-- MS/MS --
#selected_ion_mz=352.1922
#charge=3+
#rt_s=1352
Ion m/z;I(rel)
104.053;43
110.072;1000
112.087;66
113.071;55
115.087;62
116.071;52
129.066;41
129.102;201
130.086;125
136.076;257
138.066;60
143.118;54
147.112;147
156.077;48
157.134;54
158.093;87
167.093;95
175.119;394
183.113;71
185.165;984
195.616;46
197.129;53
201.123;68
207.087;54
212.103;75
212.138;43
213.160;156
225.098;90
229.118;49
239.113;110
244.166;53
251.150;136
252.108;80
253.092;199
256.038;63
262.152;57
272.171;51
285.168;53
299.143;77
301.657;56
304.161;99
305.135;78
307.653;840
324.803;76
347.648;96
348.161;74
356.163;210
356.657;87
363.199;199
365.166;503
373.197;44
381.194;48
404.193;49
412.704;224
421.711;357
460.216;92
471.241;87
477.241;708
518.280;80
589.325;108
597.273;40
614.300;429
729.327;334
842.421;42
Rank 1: LVLDHNTSR
ID confidence: 99%
Modified residues: none | Elemental formula: C44H75N15O15 | Theoretical neutral mass: 1053.5567 Da | Precursor error: -1.8 ppm | Intensity explained: 72% | Backbone bonds with an ion: 8 of 8 | Precursor neutral mass: 1053.555 Da
Peak assignments: y1+ +R = 175.119; y2+ +S = 262.152; y3+ +T = 363.199; y4+ +N = 477.241; y5+ +H = 614.300; y5++ = 307.653; y6+ +D = 729.327; y6++ = 365.166; y7+ +L = 842.421; y7++ = 421.711; y8++ +V = 471.241; b2+ +LV = 213.160; y1-NH3+ = 158.093; y4-NH3+ = 460.216; y5-NH3+ = 597.273; y5-NH3++ = 299.143; y6-H2O++ = 356.163; y6-NH3++ = 356.657; y7-H2O++ = 412.704; a2+ = 185.165; int(LD-CO) = 201.123; int(DH-CO) = 225.098; int(LD) = 229.118; int(HN) = 252.108; int(DH) = 253.092; imm(H) = 110.072; imm(R-NH3) = 112.087

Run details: Protease used: trypsin. The instrument in this experiment was Q Exactive HF; ions were fragmented by HCD.